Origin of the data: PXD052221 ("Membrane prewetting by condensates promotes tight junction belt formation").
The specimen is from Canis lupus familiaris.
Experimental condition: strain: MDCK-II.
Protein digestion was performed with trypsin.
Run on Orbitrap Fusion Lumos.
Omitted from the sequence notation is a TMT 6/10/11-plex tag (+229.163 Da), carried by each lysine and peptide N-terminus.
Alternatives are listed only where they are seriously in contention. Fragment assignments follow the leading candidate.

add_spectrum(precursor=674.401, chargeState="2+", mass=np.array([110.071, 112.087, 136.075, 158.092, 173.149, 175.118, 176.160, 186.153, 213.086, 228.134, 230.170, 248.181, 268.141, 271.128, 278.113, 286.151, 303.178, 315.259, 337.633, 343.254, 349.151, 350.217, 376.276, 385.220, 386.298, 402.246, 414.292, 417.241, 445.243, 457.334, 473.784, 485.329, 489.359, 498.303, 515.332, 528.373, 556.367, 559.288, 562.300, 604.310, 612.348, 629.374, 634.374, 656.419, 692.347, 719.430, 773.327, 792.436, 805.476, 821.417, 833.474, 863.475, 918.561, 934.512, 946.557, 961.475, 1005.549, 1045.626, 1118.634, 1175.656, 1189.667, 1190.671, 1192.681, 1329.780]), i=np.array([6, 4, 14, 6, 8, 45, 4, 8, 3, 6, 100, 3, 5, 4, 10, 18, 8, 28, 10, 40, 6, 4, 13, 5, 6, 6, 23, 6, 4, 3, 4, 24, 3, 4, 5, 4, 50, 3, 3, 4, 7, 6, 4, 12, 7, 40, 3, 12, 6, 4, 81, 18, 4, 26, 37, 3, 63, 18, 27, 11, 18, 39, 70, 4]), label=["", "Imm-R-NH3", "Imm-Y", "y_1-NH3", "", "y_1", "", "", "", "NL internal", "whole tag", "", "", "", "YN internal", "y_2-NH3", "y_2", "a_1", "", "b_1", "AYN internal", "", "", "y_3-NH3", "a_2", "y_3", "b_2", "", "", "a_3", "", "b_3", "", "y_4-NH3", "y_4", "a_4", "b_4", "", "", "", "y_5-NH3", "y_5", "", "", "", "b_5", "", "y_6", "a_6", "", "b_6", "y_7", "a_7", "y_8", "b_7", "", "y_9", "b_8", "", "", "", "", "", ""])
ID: LAAAYNLVQR, high
PTMs: only the fixed ones; Elemental formula: C58[13C]4H103N16[15N]O16; Bonds covered: 9 of 9; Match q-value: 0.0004; Protein: ATP-dependent 6-phosphofructokinase (PFKL, A0A8C0SN90); Protein's organism: Canis lupus; Order not fixed by the main ion series: none